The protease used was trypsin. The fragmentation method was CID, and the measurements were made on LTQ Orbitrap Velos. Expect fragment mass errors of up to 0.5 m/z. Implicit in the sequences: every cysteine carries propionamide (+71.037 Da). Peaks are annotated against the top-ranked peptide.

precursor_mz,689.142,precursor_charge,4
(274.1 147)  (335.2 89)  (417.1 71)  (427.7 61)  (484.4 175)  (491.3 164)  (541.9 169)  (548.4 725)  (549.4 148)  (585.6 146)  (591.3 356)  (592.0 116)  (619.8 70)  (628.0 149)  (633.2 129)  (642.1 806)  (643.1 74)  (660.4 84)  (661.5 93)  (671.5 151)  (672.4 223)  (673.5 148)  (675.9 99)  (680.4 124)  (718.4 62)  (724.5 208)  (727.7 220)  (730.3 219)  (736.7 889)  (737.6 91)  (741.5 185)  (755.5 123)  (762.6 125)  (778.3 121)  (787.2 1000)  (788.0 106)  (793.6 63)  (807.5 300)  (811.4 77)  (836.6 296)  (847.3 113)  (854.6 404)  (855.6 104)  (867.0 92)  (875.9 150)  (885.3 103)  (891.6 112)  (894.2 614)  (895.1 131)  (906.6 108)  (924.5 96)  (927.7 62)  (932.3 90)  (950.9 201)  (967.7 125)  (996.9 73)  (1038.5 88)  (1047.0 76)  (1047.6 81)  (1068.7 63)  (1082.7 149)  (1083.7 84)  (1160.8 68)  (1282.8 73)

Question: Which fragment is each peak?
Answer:
- 335.2: y3 +STK
- 491.3: y5 +GV
- 548.4: y6 +G
- 661.5: y7 +L
- 762.6: y8 +T
- 891.6: y9 +E
- 736.7: y15(2+)
- 787.2: y16(2+) +T
- 894.2: y18(2+) +DV
- 950.9: y19(2+) +L
- 741.5: b7
- 854.6: b8 +L
- 427.7: b8(2+)
- 967.7: b9 +L
- 484.4: b9(2+)
- 1082.7: b10 +D
- 541.9: b10(2+)
- 591.3: b11(2+) +V
- 1282.8: b12 +T
- 642.1: b12(2+)
- 847.3: b16(2+)
- 875.9: b17(2+) +G
- 932.3: b18(2+) +I
- 996.9: b19(2+) +E
- 1047.0: b20(2+) +T
- 1160.8: b23(2+) +LGG
- 724.5: b7-17
- 836.6: y17(2+) or b8-18
- 549.4: y6 M+1
- 855.6: b8 M+1
- 1083.7: b10 M+1

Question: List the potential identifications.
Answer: GDIKDVLLLDVTPLSLGIETLGGVSTK
Assignment confidence: 99%
Other possibilities: nothing close

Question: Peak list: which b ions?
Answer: b7, b8, b9, b10, b11, b12, b16, b17, b18, b19, b20 and b23.